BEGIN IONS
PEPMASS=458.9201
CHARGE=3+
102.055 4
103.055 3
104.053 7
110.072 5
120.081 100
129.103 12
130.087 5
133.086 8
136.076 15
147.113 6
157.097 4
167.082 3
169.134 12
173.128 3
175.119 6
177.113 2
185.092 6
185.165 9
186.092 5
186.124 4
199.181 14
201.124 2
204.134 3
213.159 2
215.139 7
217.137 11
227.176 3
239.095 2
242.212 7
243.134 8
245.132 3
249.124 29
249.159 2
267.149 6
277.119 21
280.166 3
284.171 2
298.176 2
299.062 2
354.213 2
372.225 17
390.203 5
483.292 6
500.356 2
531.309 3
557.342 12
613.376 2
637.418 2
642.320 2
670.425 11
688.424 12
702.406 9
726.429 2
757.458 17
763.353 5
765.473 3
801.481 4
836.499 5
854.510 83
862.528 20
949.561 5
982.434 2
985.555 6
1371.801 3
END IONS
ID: FELMPSLGKPAGK - 99%
Mods: none; Formula: C63H103N15O17S; Calculated mass: 1373.7377 Da; Explained intensity: 69%; Species: Trypanosoma brucei; Neutral mass: 1373.738 Da
Peaks accounted for: {"147.113": "y(1)", "204.134": "y(2)", "372.225": "y(4)", "557.342": "y(6)", "670.425": "y(7)", "757.458": "y(8)", "854.510": "y(9)", "985.555": "y(10)", "277.119": "b(2)", "390.203": "b(3)", "129.103": "y(1)-H2O", "130.087": "y(1)-NH3", "186.124": "y(2)-H2O", "354.213": "y(4)-H2O", "483.292": "y(5)-NH3", "836.499": "y(9)-H2O", "249.124": "a(2)", "157.097": "PS-CO internal", "167.082": "PS-H2O internal", "173.128": "SL-CO internal", "185.092": "PS internal", "201.124": "SL internal", "215.139": "EL-CO internal", "217.137": "LM-CO internal", "243.134": "EL internal", "245.132": "LM internal", "280.166": "PSL-H2O internal", "298.176": "PSL internal", "102.055": "E immonium", "104.053": "M immonium", "120.081": "F immonium"}

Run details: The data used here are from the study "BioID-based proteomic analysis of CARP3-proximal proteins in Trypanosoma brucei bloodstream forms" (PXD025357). The sample material stems from Trypanosoma brucei. Sample conditions: material: cells; time: bloodstream form. Digest: trypsin. The instrument used was Q Exactive. Fragment peaks have been charge-reduced to 1+ wherever their charge could be determined.